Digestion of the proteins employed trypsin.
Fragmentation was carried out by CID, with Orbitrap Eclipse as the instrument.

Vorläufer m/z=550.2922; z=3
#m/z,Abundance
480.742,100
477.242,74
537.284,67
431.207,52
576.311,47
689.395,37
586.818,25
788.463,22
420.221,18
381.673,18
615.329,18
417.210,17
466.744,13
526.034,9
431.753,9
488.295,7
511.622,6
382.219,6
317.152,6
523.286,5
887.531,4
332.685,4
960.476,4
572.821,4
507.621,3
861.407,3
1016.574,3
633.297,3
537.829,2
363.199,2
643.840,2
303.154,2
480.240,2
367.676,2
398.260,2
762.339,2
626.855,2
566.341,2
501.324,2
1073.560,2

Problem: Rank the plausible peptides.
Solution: [+229.1629]-S[+79.9663]VHEVVLVGGSTR, secure

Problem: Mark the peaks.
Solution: 363.20 -> y3 +STR | 420.22 -> y4 +G | 477.24 -> y5 +G | 576.31 -> y6 +V | 689.40 -> y7 +L | 788.46 -> y8 +V | 887.53 -> y9 +V | 1016.57 -> y10 +E | 626.86 -> y12++ +VH | 633.30 -> b3 +[+229.1629]-S[+79.9663]VH | 317.15 -> b3++ | 762.34 -> b4 +E | 381.67 -> b4++ | 861.41 -> b5 +V | 431.21 -> b5++ | 960.48 -> b6 +V | 480.74 -> b6++ | 1073.56 -> b7 +L | 537.28 -> b7++ | 586.82 -> b8++ +V | 615.33 -> b9++ +G | 643.84 -> b10++ +G | 398.26 -> b2-H3PO4 | 332.69 -> b4-H3PO4++ | 382.22 -> b5-H3PO4++ | 431.75 -> b6-H3PO4++ | 488.30 -> b7-H3PO4++ | 537.83 -> b8-H3PO4++ | 566.34 -> b9-H3PO4++

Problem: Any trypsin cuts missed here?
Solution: No.